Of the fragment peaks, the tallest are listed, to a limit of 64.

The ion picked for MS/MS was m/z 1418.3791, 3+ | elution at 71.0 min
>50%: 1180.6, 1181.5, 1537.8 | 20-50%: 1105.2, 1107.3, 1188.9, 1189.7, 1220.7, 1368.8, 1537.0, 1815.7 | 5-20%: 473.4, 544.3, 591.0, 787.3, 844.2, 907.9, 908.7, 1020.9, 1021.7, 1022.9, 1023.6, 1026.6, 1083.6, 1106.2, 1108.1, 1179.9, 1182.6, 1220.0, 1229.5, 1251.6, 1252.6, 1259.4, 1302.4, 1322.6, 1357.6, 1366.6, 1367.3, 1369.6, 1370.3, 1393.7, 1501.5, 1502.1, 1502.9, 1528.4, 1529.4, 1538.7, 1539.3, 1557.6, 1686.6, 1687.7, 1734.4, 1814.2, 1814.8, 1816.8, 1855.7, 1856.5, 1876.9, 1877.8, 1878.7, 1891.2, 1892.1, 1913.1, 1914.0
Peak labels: 473.4 (y2 +PK[TMT6plex]), 544.3 (y3 +A), 787.3 (y6 +GGE), 1026.6 (y9 +PAA), 1180.6 (y11 +PG), 591.0 (y11(2+)), 1251.6 (y12 +A), 1322.6 (y13 +A), 1393.7 (y14 +A), 1876.9 (y18), 1107.3 (y22(2+)), 1220.0 (y24(2+) +PE), 1229.5 (b7), 1357.6 (b9 +GA), 1557.6 (b11 +AE), 1686.6 (b12 +E), 844.2 (b12(2+)), 1814.8 (b13 +Q), 907.9 (b13(2+)), 1020.9 (b15(2+) +PE), 1105.2 (b17(2+) +PA), 1188.9 (b19(2+) +PA), 1302.4 (b21(2+) +PE), 1366.6 (b22(2+) +Q), 1502.1 (b25(2+) +EAA), 1537.0 (b26(2+) +A), 1891.2 (b35(2+)), 1528.4 (b26-18(2+)), 1181.5 (y11 isotope), 1252.6 (y12 isotope), 1687.7 (b12 isotope), 1815.7 (b13 isotope), 1877.8 (y18 isotope)
Match: [TMT6plex]-AEPEK[TMT6plex]SEGAAEEQPEPAPAPEQEAAAPGPAAGGEAPK[TMT6plex]
Estimated confidence: almost certain
Molecular formula: C175[13C]12H293N44[15N]3O65; Error: -5.3 ppm; Share of listed intensity explained: 55%; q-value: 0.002; Source protein: Brain acid soluble protein 1 (Basp1, Q91XV3); Protein's organism: Mus musculus; Precursor neutral mass: 4252.115 Da

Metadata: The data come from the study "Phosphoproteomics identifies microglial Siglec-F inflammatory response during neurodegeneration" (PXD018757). The sample material stems from Mus musculus. Conditions of this sample: method: TMT labelled, phosphopeptide enrichment, LC-MS/MS. Peptides were produced with trypsin as the protease. Method used for fragmentation: CID. Low-resolution MS/MS; allow 0.5 m/z on fragment masses.